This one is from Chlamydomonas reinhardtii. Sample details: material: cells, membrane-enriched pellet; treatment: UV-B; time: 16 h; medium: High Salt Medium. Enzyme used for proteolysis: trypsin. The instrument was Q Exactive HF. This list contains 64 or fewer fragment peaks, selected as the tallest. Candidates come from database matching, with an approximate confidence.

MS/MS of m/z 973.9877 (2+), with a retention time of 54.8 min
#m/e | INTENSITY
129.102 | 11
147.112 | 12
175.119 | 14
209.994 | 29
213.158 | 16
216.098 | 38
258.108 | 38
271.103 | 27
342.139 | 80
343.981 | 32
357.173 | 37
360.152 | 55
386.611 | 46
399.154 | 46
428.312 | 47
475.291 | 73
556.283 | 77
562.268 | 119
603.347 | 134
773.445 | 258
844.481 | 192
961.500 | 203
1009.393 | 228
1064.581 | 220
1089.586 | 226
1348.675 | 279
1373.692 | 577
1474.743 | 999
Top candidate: SGSGALTGDDLEAGLQSAGLK
Reliability: fairly high, 90%
PTMs: none | Formula: C80H135N23O33 | Monoisotopic mass: 1945.9593 Da | Error: +0.8 ppm | Explained intensity: 62% | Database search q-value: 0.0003 | Protein match: RIB72 protein (CHLRE_02g091700v5, Q8LKK4) | Protein positions: 583-603 | Protein's organism: Chlamydomonas reinhardtii | Precursor neutral mass: 1945.961 Da | Order not fixed by the main ion series: S1-A5, G8-E12, G14-L15, S17-L20
What each peak is: y15 at 1474.743, y14 at 1373.692, y8 at 773.445, y9 at 844.481, y6 at 603.347, b5-H2O at 342.139, b7-H2O at 556.283, y5 at 475.291, b5 at 360.152, internal QS at 216.098, internal EAG at 258.108, b4-H2O at 271.103, y1 at 147.112, y1-H2O at 129.102